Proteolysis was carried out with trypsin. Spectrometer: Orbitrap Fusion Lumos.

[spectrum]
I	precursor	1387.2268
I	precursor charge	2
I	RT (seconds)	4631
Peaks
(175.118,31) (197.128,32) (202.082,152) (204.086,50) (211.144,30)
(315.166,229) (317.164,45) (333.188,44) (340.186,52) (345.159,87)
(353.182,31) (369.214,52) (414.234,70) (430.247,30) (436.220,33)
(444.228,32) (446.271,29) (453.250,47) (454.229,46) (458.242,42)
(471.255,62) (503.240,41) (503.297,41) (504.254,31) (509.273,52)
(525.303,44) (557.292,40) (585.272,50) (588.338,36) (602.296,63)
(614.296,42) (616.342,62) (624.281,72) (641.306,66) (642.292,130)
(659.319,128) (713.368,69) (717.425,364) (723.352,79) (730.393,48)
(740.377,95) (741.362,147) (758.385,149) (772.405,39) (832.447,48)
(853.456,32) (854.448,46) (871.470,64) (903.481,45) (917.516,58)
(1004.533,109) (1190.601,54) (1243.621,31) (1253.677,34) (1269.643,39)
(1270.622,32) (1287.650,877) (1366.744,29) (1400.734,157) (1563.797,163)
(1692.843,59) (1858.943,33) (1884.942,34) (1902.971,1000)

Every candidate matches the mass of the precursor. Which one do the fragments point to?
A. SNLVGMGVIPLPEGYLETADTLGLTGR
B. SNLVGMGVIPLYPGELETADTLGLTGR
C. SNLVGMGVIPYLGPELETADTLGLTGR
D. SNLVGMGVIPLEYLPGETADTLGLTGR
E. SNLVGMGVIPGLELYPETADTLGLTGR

D. Matched b and y ions by option: 18 for A, 18 for B, 17 for C, 22 for D and 17 for E.

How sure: 99%
Peaks accounted for: 175.118 is y1+ | 202.082 is b2+ | 211.144 is internal IP | 315.166 is b3+ | 333.188 is y3+ | 340.186 is internal PLE | 345.159 is internal VGMG | 414.234 is b4+ | 446.271 is y4+ | 453.250 is b5-H2O+ | 454.229 is b5-NH3+ | 471.255 is b5+ | 503.297 is y5+ | 585.272 is b6-NH3+ | 602.296 is b6+ | 641.306 is b7-H2O+ | 642.292 is b7-NH3+ | 659.319 is b7+ | 717.425 is y7+ | 730.393 is a8+ | 740.377 is b8-H2O+ | 741.362 is b8-NH3+ | 758.385 is b8+ | 832.447 is y8+ | 853.456 is b9-H2O+ | 854.448 is b9-NH3+ | 871.470 is b9+ | 903.481 is y9+ | 1004.533 is y10+ | 1190.601 is y12+ | 1269.643 is y13-H2O+ | 1270.622 is y13-NH3+ | 1287.650 is y13+ | 1400.734 is y14+ | 1563.797 is y15+ | 1692.843 is y16+ | 1902.971 is y18+